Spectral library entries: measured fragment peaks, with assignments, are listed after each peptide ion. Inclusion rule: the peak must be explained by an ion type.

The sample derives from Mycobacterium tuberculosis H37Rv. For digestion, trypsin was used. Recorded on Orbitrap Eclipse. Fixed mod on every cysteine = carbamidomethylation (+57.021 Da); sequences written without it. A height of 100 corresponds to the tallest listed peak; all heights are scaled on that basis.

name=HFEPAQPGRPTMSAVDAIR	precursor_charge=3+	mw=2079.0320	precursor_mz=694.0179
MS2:
110.071 | 35 immonium H
120.081 | 9 immonium F
175.119 | 29 y1
185.128 | 12 int. AI
257.141 | 24 a2
285.135 | 27 b2
359.240 | 18 y3
396.167 | 23 b3-18
601.299 | 10 b11-17^2
644.372 | 17 y6
685.858 | 13 y13^2
731.410 | 14 y7
833.942 | 100 y16^2
898.461 | 53 y17^2
971.992 | 47 y18^2
1060.549 | 21 y10
Certainty: almost certain, 99%

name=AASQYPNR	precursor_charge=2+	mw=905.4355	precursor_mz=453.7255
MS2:
115.087 | 27 a2
136.076 | 4 immonium Y
143.082 | 24 b2
158.093 | 4 y1-17
175.119 | 18 y1
212.103 | 7 b3-18
216.098 | 33 int. SQ
230.115 | 9 b3
261.124 | 7 int. YP
289.162 | 7 y2
340.162 | 4 b4-18
369.189 | 18 y3-17
374.178 | 6 y6-17^2
379.165 | 7 int. SQY
386.216 | 100 y3
532.258 | 8 y4-17
549.280 | 95 y4
660.314 | 19 y5-17
677.339 | 23 y5
747.344 | 5 y6-17
764.371 | 76 y6
Certainty: almost certain, 99%

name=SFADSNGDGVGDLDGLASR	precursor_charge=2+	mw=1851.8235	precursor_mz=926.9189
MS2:
120.081 | 14 immonium F
207.113 | 60 a2
235.109 | 33 b2
262.150 | 16 y2
333.190 | 23 y3
503.296 | 60 y5
731.410 | 30 y7
903.458 | 100 y9
1059.551 | 58 y11
1174.564 | 22 y12
1231.594 | 44 y13
Certainty: almost certain, 99%